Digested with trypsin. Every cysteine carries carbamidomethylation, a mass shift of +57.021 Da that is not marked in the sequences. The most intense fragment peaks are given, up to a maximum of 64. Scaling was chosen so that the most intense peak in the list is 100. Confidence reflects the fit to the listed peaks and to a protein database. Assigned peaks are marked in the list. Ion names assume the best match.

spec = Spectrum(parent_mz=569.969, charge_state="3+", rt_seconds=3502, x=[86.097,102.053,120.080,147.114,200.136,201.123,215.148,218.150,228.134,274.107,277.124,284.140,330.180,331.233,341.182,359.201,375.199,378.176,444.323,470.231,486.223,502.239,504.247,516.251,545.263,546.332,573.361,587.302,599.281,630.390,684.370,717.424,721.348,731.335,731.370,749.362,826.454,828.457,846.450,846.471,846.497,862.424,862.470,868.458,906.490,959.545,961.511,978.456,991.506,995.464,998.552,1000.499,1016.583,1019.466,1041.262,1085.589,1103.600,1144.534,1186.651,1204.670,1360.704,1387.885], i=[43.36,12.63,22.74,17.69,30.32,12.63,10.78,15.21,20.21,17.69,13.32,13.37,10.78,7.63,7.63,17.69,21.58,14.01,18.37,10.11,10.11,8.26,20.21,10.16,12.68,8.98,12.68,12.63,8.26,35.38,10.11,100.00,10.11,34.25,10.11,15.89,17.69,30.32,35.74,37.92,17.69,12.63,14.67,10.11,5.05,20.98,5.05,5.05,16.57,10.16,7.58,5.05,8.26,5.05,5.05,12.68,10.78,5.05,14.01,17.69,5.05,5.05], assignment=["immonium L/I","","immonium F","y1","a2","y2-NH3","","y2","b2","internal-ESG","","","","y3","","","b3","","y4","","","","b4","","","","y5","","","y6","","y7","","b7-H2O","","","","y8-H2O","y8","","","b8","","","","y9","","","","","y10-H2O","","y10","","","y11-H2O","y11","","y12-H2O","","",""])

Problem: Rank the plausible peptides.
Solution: NLFETSGLESGELLAK - 0.99